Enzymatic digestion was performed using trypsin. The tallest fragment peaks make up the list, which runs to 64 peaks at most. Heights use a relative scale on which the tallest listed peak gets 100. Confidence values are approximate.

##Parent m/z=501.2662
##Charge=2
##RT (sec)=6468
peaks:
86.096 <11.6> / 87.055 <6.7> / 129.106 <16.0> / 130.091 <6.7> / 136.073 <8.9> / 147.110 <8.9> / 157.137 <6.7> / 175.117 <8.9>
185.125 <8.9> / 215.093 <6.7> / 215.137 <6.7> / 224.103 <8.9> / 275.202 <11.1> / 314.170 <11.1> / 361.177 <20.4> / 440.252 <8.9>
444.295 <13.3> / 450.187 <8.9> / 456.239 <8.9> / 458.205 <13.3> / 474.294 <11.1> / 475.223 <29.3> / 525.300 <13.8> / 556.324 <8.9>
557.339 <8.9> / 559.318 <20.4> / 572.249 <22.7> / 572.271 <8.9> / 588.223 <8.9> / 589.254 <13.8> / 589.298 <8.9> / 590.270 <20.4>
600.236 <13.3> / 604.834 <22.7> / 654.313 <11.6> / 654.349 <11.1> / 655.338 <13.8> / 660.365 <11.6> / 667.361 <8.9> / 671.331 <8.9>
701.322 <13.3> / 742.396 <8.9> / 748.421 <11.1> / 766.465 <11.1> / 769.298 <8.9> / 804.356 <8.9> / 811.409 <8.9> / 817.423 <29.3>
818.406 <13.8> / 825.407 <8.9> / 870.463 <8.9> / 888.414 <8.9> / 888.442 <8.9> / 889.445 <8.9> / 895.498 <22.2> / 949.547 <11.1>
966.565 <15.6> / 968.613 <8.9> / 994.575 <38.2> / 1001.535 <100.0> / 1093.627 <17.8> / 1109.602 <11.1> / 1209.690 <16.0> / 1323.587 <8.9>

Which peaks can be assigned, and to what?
{"y1": 147.110, "y2": 275.202, "y4": 525.300, "y5": 654.349, "y6": 817.423, "y7": 888.442, "b2": 185.125, "y1-NH3": 130.091, "y7-H2O": 870.463, "a2": 157.137, "precursor": 1001.535, "L/I immonium": 86.096, "Y immonium": 136.073, "y7 13C": 889.445}

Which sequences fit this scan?
LAYESYKK, 99%

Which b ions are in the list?
b2.